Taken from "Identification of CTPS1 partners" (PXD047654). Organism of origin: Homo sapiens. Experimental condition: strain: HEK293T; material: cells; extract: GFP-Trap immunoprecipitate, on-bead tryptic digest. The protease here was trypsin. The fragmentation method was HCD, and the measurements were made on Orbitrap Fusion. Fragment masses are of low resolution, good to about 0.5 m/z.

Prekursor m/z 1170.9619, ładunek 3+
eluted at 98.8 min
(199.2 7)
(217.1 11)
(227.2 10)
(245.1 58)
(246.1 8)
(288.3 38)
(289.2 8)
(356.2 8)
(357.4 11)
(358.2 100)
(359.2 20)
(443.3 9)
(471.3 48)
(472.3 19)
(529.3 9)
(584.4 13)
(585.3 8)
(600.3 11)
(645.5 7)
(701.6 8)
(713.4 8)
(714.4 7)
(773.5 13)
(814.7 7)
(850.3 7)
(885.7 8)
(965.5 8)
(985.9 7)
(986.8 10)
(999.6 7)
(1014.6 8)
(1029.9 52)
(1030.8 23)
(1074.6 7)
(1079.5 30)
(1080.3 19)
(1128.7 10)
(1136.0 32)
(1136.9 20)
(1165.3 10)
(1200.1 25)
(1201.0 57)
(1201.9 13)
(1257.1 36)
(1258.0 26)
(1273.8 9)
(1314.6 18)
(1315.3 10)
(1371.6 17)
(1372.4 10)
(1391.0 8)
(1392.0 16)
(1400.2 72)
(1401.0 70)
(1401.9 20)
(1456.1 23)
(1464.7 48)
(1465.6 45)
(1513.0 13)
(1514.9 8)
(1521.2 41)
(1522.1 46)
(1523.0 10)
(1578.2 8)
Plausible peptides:
1. DELILEGNDIELVSNSAALIQQATTVKNKDIR - 0.99
Formula: C150H256N42O54
Calculated mass: 3509.8577 Da
Mass error: +1.8 ppm
Matched intensity: 61%
Backbone bonds with an ion: 23 of 31
Measured neutral mass: 3509.864 Da
Residues whose order the peaks leave open: D1-E2, N15-S16, Q22-A23, T24-V26, N28-D30, I31-R32
Annotated peaks:
217.1 a2+
245.1 b2+
288.3 y2+
357.4 b6++
358.2 b3+
359.2 b3+ isotope
443.3 a4+
471.3 b4+
472.3 b4+ isotope
584.4 b5+
645.5 y5+
701.6 y12++
713.4 b6+
773.5 y6+
814.7 y14++
850.3 y15++
885.7 y16++
985.9 y18++
1014.6 y28+++
1029.9 y19++
1074.6 y9+
1079.5 y20++
1128.7 y10-NH3+
1136.0 y21++
1165.3 precursor-H2O+++
1200.1 y22++
1257.1 y23++
1273.8 y11+
1314.6 y24++
1371.6 y25++
1391.0 y26-H2O++
1400.2 y26++
1464.7 y27++
1514.9 y13+
1521.2 y28++